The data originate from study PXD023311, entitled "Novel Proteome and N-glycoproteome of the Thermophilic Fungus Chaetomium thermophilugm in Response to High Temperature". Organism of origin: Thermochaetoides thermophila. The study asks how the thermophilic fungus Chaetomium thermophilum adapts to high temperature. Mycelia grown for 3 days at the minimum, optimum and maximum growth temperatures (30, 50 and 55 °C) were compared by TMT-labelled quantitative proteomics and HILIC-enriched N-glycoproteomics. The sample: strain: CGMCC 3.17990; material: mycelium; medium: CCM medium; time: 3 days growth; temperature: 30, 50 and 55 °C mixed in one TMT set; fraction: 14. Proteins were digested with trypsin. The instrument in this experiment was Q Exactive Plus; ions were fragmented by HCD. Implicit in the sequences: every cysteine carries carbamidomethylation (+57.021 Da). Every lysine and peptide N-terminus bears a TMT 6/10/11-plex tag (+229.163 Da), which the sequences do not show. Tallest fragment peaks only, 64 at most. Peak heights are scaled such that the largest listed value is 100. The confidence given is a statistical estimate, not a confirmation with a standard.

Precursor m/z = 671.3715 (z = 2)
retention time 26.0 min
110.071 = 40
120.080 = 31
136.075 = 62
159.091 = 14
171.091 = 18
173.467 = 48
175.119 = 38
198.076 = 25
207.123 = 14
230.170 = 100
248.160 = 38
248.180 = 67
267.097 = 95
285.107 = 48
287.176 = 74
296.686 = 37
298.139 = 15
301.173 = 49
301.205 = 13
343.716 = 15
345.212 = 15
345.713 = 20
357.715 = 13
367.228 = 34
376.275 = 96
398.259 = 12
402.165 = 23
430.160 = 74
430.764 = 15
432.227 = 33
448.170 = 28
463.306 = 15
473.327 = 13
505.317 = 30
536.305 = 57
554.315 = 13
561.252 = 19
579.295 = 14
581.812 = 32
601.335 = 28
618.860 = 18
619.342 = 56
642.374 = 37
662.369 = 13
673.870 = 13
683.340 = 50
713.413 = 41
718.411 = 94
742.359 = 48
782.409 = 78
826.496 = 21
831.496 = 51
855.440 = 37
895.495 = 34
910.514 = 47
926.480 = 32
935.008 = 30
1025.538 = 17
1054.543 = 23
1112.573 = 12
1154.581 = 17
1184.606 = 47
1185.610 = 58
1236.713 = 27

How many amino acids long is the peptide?
9 residues.

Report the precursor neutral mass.
A neutral mass of 1340.728 Da follows from (m/z − 1.00728) × 2.

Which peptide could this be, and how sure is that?
SDFYLAQLR
Match confidence: 99%

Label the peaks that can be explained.
ion	m/z
y1	175.12
y7	910.51
y8	1025.54
b2	432.23
b3	579.30
b4	742.36
b5	855.44
b6	926.48
b7	1054.54
precursor-H2O++	662.37
immonium F	120.08
immonium Y	136.08
intact tag	230.17

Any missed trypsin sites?
None.